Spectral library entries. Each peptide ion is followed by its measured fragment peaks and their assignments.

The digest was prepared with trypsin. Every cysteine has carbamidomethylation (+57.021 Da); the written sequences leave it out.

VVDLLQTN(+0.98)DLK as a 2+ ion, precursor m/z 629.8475
84.090	45	?
86.102	100	?
129.106	55	y1-H2O
130.090	45	y1-NH3
147.119	36	y1
171.156	84	a2
199.153	50	b2
201.129	99	?
229.126	41	?
242.191	36	y2-H2O
260.206	82	y2
286.141	29	?
314.179	91	b3
328.202	54	?
332.103	37	?
342.214	36	?
375.240	57	y3
423.226	27	?
425.141	27	?
427.258	27	b4
442.176	39	?
446.234	29	?
470.276	27	?
472.255	27	y4-H2O
490.246	63	y4
536.304	20	?
555.293	18	?
564.259	18	?
573.301	29	y5-H2O
591.292	36	y5
634.360	18	?
685.372	18	?
701.352	54	y6-H2O
702.326	45	y6-NH3
719.349	18	y6
832.453	38	y7
1060.563	38	y9
ID confidence: 95%